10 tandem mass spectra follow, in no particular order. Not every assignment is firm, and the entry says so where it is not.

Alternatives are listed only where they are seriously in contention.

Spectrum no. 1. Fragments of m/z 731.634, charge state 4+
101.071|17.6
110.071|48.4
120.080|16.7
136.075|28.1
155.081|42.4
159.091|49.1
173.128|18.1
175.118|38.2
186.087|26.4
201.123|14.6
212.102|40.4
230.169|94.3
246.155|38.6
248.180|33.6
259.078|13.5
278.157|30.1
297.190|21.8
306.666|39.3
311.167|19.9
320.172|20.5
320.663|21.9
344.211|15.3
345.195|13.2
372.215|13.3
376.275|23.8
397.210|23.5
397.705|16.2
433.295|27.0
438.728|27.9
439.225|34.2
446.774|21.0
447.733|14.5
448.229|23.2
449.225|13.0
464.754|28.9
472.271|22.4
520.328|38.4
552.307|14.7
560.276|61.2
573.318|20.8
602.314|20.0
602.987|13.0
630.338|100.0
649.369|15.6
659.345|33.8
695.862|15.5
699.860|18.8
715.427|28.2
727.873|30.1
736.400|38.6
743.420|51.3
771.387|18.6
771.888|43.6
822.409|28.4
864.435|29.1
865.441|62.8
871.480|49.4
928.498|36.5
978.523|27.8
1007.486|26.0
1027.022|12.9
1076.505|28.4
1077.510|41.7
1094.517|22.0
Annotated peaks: [(376.275, "y1"), (433.295, "y2"), (520.328, "y3"), (649.369, "y4"), (736.400, "y5"), (865.441, "y6"), (978.523, "y7"), (727.873, "y12²⁺"), (771.387, "y13²⁺"), (864.435, "y15²⁺"), (344.211, "b2"), (472.271, "b3"), (573.318, "b4"), (630.338, "b5"), (743.420, "b6"), (871.480, "b7"), (928.498, "b8"), (715.427, "a6"), (212.102, "internal GPG"), (101.071, "Imm-Q"), (110.071, "Imm-H"), (230.169, "cleaved tag"), (771.888, "y13²⁺ M+1")]
Ranking: {"(tmt)-GGQTGLQGPGLSVSGPQGHLESESGK(tmt) via the M+1 peak": "highly likely, 90%"}
Mods: a TMT 6/10/11-plex tag on the N-terminus and a TMT 6/10/11-plex tag on K26
Theoretical neutral mass: 2921.5249 Da
Protein's organism: Mus musculus
Order not shown by the fragments: G1-G2, P9-L11, S12-V13, G15-H19

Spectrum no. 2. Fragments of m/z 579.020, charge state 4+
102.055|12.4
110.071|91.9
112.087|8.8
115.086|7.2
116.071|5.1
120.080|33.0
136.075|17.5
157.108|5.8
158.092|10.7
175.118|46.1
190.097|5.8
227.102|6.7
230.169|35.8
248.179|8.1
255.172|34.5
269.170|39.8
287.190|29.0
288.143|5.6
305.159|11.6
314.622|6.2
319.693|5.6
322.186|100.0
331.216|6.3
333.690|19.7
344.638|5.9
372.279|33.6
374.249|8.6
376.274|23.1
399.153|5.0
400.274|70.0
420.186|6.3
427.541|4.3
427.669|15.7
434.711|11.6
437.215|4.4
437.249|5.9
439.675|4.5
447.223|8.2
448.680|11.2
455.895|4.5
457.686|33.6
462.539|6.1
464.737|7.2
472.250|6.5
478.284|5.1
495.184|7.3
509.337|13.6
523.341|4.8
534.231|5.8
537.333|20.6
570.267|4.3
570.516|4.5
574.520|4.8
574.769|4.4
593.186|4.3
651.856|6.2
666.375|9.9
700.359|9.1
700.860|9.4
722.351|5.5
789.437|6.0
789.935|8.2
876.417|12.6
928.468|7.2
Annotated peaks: [(175.118, "y1"), (322.186, "y2"), (437.215, "y3"), (457.686, "y7²⁺"), (462.539, "y11³⁺"), (287.190, "b1"), (400.274, "b2"), (537.333, "b3"), (269.170, "b3²⁺"), (666.375, "b4"), (333.690, "b4²⁺"), (928.468, "b6"), (464.737, "b6²⁺"), (700.359, "b10²⁺"), (157.108, "y1-H2O"), (158.092, "y1-NH3"), (305.159, "y2-NH3"), (420.186, "y3-NH3"), (534.231, "y4-NH3"), (448.680, "y7-H2O²⁺"), (372.279, "a2"), (509.337, "a3"), (574.520, "p-H2O⁴⁺"), (574.769, "p-NH3⁴⁺"), (472.250, "internal DSLR"), (593.186, "internal PE(ca)VND"), (102.055, "Imm-E"), (110.071, "Imm-H"), (112.087, "Imm-R-NH3"), (120.080, "Imm-F"), (230.169, "cleaved tag"), (700.860, "b10²⁺ M+1")]
Ranking: {"(tmt)-GLHEFDSLRDPEVNDFR + a calcium ion in place of two protons (+37.947 Da) (site open)": "highly likely, 90%"}

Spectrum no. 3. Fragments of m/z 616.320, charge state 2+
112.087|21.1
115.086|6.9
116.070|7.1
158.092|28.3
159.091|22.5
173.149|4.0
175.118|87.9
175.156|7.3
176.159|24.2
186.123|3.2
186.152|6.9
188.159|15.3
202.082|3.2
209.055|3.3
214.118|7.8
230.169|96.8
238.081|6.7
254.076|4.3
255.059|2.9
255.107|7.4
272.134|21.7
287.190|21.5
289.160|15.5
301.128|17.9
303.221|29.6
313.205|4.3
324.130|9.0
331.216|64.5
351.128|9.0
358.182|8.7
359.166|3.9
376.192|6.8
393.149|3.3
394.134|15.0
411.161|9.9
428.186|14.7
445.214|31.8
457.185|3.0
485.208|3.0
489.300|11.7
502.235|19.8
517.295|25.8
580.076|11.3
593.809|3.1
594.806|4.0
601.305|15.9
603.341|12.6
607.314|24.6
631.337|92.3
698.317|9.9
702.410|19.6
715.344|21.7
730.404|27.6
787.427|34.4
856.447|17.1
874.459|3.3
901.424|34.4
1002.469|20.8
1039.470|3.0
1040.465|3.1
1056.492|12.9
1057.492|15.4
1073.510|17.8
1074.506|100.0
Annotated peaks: [(175.118, "y1"), (289.160, "y2"), (376.192, "y3"), (445.214, "y4"), (502.235, "y5"), (601.305, "y6"), (715.344, "y7"), (901.424, "y8"), (331.216, "b1"), (517.295, "b2"), (631.337, "b3"), (730.404, "b4"), (787.427, "b5"), (856.447, "b6"), (158.092, "y1-NH3"), (272.134, "y2-NH3"), (358.182, "y3-H2O"), (359.166, "y3-NH3"), (428.186, "y4-NH3"), (485.208, "y5-NH3"), (698.317, "y7-NH3"), (303.221, "a1"), (489.300, "a2"), (603.341, "a3"), (702.410, "a4"), (607.314, "p-H2O²⁺"), (186.123, "internal NV-CO"), (202.082, "internal SN"), (214.118, "internal NV"), (301.128, "internal WN"), (112.087, "Imm-R-NH3"), (159.091, "Imm-W"), (230.169, "cleaved tag")]
Ranking: {"(tmt)-TWNVGS(-h2o)SNR": "more likely than not, 65%", "(tmt)-TWNVGSS(-h2o)NR": "less likely, 25%"}
Protein's organism: Mus musculus

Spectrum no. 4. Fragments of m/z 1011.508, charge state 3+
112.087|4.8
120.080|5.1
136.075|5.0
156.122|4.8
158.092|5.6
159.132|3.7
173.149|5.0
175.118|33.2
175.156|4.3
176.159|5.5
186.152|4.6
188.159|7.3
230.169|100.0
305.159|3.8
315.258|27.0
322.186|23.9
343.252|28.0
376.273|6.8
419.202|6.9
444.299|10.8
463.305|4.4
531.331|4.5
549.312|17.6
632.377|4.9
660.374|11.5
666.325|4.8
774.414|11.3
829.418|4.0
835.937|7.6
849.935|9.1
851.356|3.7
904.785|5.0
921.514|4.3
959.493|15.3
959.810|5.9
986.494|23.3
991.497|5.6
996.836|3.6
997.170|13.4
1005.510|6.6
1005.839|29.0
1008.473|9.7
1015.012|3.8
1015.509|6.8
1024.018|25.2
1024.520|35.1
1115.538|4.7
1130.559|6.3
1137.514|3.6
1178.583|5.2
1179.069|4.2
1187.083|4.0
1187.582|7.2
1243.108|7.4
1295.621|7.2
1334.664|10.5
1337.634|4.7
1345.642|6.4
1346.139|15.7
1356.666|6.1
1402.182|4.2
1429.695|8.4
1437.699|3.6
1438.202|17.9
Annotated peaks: [(175.118, "y1"), (322.186, "y2"), (549.312, "y4"), (1334.664, "y12"), (1024.018, "y16²⁺"), (1187.083, "y19²⁺"), (1345.642, "y22²⁺"), (343.252, "b1"), (444.299, "b2"), (531.331, "b3"), (660.374, "b4"), (774.414, "b5"), (986.494, "b7"), (1137.514, "b8"), (849.935, "b11²⁺"), (1429.695, "b22²⁺"), (158.092, "y1-NH3"), (305.159, "y2-NH3"), (419.202, "y3-NH3"), (1015.012, "y16-H2O²⁺"), (1015.509, "y16-NH3²⁺"), (315.258, "a1"), (632.377, "a4"), (1005.510, "p-H2O³⁺"), (1005.839, "p-NH3³⁺"), (112.087, "Imm-R-NH3"), (120.080, "Imm-F"), (230.169, "cleaved tag"), (1024.520, "y16²⁺ M+1"), (1187.582, "y19²⁺ M+1"), (1346.139, "y22²⁺ M+1")]
Ranking: {"(tmt)-ITSENPDEGFK(tmt)PSSGTVQELNFR with a sodium ion in place of a proton (+21.982 Da) (unlocalised)": "highly likely, 90%"}

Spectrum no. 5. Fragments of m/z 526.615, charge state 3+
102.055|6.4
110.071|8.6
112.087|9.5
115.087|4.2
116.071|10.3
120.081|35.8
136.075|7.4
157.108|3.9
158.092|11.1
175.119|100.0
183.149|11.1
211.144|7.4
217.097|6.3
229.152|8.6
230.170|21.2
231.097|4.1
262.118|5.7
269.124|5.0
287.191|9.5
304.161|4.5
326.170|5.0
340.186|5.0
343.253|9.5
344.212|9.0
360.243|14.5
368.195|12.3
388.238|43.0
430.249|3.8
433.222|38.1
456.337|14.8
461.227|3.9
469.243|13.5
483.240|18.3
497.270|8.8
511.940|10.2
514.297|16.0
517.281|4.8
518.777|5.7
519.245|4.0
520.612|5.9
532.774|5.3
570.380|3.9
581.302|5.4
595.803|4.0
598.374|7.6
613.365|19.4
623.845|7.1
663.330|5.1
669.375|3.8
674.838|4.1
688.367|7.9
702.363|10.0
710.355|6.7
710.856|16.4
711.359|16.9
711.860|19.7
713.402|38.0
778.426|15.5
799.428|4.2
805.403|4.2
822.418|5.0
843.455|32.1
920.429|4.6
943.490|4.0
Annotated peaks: [(175.119, "y1"), (304.161, "y2"), (514.297, "y4"), (613.365, "y5"), (433.222, "y7²⁺"), (595.803, "y10²⁺"), (287.191, "b1"), (388.238, "b2"), (598.374, "b4"), (713.402, "b5"), (157.108, "y1-H2O"), (158.092, "y1-NH3"), (497.270, "y4-NH3"), (360.243, "a2"), (570.380, "a4"), (520.612, "p-H2O³⁺"), (183.149, "internal PL-CO"), (211.144, "internal PL"), (326.170, "internal PLD"), (340.186, "internal PLE"), (102.055, "Imm-E"), (112.087, "Imm-R-NH3"), (230.170, "cleaved tag")]
Ranking: {"(tmt)-GTPLDTEVPLER, carrying a sodium ion in place of a proton (+21.982 Da) at an undetermined site": "highly likely, 90%"}

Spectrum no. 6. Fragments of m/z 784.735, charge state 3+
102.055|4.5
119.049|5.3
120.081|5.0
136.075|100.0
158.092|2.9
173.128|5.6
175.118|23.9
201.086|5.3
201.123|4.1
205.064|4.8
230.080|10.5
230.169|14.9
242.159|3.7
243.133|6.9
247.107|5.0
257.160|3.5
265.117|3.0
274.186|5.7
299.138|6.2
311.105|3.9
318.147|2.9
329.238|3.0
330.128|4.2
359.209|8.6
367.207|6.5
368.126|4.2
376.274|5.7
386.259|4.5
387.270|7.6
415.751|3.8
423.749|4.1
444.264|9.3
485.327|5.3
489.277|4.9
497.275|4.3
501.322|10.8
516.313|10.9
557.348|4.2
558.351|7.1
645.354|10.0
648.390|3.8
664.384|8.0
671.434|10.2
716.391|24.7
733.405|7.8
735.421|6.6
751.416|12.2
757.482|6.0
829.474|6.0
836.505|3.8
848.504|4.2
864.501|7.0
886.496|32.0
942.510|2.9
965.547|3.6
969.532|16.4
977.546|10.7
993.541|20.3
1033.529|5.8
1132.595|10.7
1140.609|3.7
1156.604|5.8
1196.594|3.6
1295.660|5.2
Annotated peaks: [(175.118, "y1"), (274.186, "y2"), (387.270, "y3"), (516.313, "y4"), (645.354, "y5"), (716.391, "y6"), (829.474, "y7"), (886.496, "y8"), (1033.529, "y9"), (1196.594, "y10"), (501.322, "b2"), (664.384, "b3"), (751.416, "b4"), (864.501, "b5"), (993.541, "b6"), (497.275, "b6²⁺"), (1156.604, "b7"), (158.092, "y1-NH3"), (257.160, "y2-NH3"), (969.532, "y9-CH4SO"), (1132.595, "y10-CH4SO"), (1295.660, "y11-CH4SO"), (242.159, "b2-H2O²⁺"), (733.405, "b4-H2O"), (367.207, "b4-H2O²⁺"), (423.749, "b5-H2O²⁺"), (836.505, "a5"), (965.547, "a6"), (173.128, "internal SL-CO"), (201.086, "internal AE"), (201.123, "internal SL"), (205.064, "internal M(ox)G"), (243.133, "internal LE"), (311.105, "internal YM(ox)"), (318.147, "internal M(ox)GL"), (330.128, "internal AEE"), (368.126, "internal YM(ox)G"), (102.055, "Imm-E"), (136.075, "Imm-Y"), (230.169, "cleaved tag")]
Ranking: {"(tmt)-TK(ac)YSLEYYM(ox)GLAEELVR": "highly likely, 90%"}
Mods: a TMT 6/10/11-plex tag on the N-terminus, acetylation on K2 and oxidation on M9
Theoretical neutral mass: 2351.1922 Da
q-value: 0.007
Order not shown by the fragments: T1-K2

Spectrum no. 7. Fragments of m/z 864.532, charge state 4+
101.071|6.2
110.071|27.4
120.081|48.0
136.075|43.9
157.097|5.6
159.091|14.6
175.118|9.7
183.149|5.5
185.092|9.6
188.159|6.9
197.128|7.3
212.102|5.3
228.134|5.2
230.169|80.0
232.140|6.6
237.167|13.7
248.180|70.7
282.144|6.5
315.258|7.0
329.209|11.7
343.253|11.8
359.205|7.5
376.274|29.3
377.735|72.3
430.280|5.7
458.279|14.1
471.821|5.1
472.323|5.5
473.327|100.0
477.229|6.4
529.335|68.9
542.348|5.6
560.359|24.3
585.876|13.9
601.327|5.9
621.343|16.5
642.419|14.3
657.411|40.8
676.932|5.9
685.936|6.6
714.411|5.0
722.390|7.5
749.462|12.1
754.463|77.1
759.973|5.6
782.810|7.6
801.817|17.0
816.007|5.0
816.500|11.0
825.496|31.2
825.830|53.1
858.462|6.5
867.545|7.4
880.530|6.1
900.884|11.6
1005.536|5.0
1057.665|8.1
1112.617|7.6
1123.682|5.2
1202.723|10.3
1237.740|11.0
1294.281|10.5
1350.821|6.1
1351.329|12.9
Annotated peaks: [(376.274, "y1"), (473.327, "y2"), (237.167, "y2²⁺"), (560.359, "y3"), (657.411, "y4"), (329.209, "y4²⁺"), (754.463, "y5"), (377.735, "y5²⁺"), (867.545, "y6"), (343.253, "b1"), (471.821, "b4²⁺"), (1057.665, "b5"), (529.335, "b5²⁺"), (585.876, "b6²⁺"), (642.419, "b7²⁺"), (685.936, "b8²⁺"), (816.007, "b10²⁺"), (880.530, "b11²⁺"), (782.810, "b14³⁺"), (801.817, "b15³⁺"), (1237.740, "b16²⁺"), (825.496, "b16³⁺"), (1294.281, "b17²⁺"), (1350.821, "b18²⁺"), (900.884, "b18³⁺"), (542.348, "y3-H2O"), (676.932, "b8-H2O²⁺"), (315.258, "a1"), (157.097, "internal PS-CO"), (185.092, "internal PS"), (282.144, "internal PPS"), (477.229, "internal SFLE"), (101.071, "Imm-Q"), (120.081, "Imm-F"), (230.169, "cleaved tag"), (472.323, "b4²⁺ M+1"), (825.830, "b16³⁺ M+1"), (1351.329, "b18²⁺ M+1")]
Ranking: {"(tmt)-ILK(tmt)EDILSFLEK(tmt)QTGAILPPSPK(tmt) via the M+1 peak": "almost certain, 99%"}
Mods: a TMT 6/10/11-plex tag on the N-terminus, a TMT 6/10/11-plex tag on K3, a TMT 6/10/11-plex tag on K12 and a TMT 6/10/11-plex tag on K23
Theoretical neutral mass: 3453.1034 Da
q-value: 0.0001
Protein's organism: Mus musculus
Order not shown by the fragments: L2-E4, F9-L10, K12-T14

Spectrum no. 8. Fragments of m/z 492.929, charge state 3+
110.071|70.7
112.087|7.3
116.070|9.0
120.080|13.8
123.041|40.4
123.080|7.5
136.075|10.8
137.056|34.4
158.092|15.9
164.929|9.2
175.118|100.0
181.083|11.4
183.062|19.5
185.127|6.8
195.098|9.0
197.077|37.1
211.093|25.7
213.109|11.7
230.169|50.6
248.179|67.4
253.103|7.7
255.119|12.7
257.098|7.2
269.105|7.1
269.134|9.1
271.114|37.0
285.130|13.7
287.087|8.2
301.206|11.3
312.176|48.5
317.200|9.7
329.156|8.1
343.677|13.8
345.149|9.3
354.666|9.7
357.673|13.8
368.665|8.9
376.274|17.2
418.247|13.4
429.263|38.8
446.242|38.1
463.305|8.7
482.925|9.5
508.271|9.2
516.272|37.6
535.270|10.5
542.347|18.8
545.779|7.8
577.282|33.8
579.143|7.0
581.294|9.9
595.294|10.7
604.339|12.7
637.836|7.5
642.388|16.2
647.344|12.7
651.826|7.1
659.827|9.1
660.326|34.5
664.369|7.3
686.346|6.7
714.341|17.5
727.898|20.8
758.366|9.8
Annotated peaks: nothing assigned
Ranking: unknown

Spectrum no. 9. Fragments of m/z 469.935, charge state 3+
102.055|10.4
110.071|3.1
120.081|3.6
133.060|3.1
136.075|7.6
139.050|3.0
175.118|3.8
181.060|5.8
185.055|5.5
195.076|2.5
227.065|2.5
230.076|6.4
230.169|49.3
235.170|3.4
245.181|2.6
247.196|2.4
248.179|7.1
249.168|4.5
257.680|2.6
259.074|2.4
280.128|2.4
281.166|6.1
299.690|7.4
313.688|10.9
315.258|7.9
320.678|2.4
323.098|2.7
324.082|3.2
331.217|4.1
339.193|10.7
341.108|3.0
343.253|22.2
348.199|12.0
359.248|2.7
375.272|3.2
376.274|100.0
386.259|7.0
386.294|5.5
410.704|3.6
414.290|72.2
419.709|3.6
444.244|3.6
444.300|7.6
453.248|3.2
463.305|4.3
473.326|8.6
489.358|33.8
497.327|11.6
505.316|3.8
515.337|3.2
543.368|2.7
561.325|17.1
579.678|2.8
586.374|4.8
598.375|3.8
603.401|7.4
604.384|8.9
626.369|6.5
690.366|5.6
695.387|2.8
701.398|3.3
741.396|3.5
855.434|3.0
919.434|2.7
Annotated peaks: [(376.274, "y1"), (489.358, "y2"), (245.181, "y2²⁺"), (603.401, "y3"), (343.253, "b1"), (414.290, "b2"), (561.325, "b3"), (690.366, "b4"), (919.434, "b6"), (359.248, "y1-NH3"), (586.374, "y3-NH3"), (701.398, "y4-NH3"), (497.327, "b3-CH4SO"), (626.369, "b4-CH4SO"), (741.396, "b5-CH4SO"), (855.434, "b6-CH4SO"), (315.258, "a1"), (386.294, "a2"), (230.076, "internal N(deam)N"), (102.055, "Imm-E"), (230.169, "cleaved tag")]
Ranking: {"(tmt)-LAM(ox)EN(deam)NIK(tmt)": "about even, 60%", "(tmt)-LAM(ox)ENN(deam)IK(tmt)": "about even, 40%"}
Protein's organism: Mus musculus

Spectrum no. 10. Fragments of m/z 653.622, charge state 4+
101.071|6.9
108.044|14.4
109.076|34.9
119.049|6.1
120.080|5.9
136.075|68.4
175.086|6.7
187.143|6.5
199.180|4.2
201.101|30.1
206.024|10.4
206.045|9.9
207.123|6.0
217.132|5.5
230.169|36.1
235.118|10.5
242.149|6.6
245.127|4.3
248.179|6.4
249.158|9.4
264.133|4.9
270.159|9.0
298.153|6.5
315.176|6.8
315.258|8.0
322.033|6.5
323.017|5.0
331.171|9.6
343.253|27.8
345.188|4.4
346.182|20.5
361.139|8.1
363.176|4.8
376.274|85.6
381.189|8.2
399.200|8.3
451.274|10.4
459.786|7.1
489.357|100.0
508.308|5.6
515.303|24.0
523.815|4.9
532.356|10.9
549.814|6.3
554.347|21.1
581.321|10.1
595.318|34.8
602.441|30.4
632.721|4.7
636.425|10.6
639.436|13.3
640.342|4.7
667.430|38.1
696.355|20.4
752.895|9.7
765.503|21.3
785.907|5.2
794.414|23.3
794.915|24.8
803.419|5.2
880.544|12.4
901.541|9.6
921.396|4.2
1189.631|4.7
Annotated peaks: [(376.274, "y1"), (489.357, "y2"), (602.441, "y3"), (765.503, "y4"), (343.253, "b1"), (554.347, "b3"), (667.430, "b4"), (901.541, "b6"), (451.274, "b6²⁺"), (515.303, "b7²⁺"), (1189.631, "b8"), (595.318, "b8²⁺"), (696.355, "b9²⁺"), (752.895, "b10²⁺"), (803.419, "b11²⁺"), (794.414, "b11-H2O²⁺"), (315.258, "a1"), (639.436, "a4"), (207.123, "internal PH-CO"), (235.118, "internal PH"), (242.149, "internal LQ"), (363.176, "internal PHQ"), (101.071, "Imm-Q"), (136.075, "Imm-Y"), (230.169, "cleaved tag"), (794.915, "b11-H2O²⁺ M+1")]
Ranking: {"(tmt)-LPNIPHQC(cam)W(ox)LTLQYLLK(tmt)": "highly likely, 90%"}
Mods: a TMT 6/10/11-plex tag on the N-terminus, carbamidomethylation on C8, oxidation on W9 and a TMT 6/10/11-plex tag on K17
Theoretical neutral mass: 2610.4762 Da
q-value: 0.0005
Protein's organism: Mus musculus
Order not shown by the fragments: P2-N3, P5-H6, L12-Q13

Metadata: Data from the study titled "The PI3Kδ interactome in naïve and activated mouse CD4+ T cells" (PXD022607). Taxonomy: Mus musculus. For digestion, trypsin was used. Spectra from Q Exactive Plus, fragmentation method HCD.